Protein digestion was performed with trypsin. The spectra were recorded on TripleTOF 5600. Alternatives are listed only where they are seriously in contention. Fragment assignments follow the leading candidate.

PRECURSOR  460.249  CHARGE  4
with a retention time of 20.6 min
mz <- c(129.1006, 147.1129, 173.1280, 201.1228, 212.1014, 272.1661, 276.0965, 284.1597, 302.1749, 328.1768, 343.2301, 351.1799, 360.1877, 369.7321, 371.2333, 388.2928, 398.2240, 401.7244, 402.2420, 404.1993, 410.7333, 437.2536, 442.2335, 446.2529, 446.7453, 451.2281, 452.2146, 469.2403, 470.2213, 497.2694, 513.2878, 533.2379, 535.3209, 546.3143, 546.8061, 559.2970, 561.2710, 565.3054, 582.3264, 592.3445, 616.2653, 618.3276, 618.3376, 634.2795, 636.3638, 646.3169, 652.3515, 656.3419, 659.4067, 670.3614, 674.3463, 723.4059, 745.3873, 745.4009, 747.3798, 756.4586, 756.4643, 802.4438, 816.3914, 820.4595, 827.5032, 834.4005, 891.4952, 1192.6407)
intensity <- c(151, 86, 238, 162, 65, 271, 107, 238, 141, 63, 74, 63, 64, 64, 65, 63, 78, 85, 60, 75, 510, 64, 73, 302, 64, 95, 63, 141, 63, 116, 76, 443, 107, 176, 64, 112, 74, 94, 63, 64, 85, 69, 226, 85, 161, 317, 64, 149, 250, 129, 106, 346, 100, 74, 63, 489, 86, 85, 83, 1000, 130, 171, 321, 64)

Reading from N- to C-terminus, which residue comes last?
Lysine, i.e. K.

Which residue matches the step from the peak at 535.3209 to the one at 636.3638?
Between the peaks lies a gap of 101.0429, matching threonine (T), for which the residue mass is 101.0477.

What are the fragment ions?
147.11 [y1], 388.29 [y3], 535.32 [y4], 636.36 [y5], 723.41 [y6], 820.46 [y7], 410.73 [y7 2+], 891.50 [y8], 446.25 [y8 2+], 546.31 [y10 2+], 1192.64 [y11], 398.22 [y11 3+], 276.10 [b2], 404.20 [b3], 533.24 [b4], 646.32 [b5], 747.38 [b6], 834.40 [b7], 129.10 [y1-H2O], 659.41 [y6-CH4SO], 756.46 [y7-CH4SO], 802.44 [y7-H2O], 401.72 [y7-H2O 2+], 827.50 [y8-CH4SO], 437.25 [y8-H2O 2+], 212.10 [b2-CH4SO], 469.24 [b4-CH4SO], 582.33 [b5-CH4SO], 816.39 [b7-H2O], 618.33 [a5], 173.13 [internal SL-CO], 201.12 [internal SL], 561.27 [internal PSTM[Oxidation]K]

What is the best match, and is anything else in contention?
1) M[Oxidation]QKEITSLAPSTM[Oxidation]KIK - secure, 99%

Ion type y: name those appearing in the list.
y1, y3, y4, y5, y6, y7, y8, y10 and y11.

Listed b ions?
b2, b3, b4, b5, b6 and b7.

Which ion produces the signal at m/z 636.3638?
m/z 636.3638 is identified as y5, representing the last 5 residues (TMKIK), charge 1+.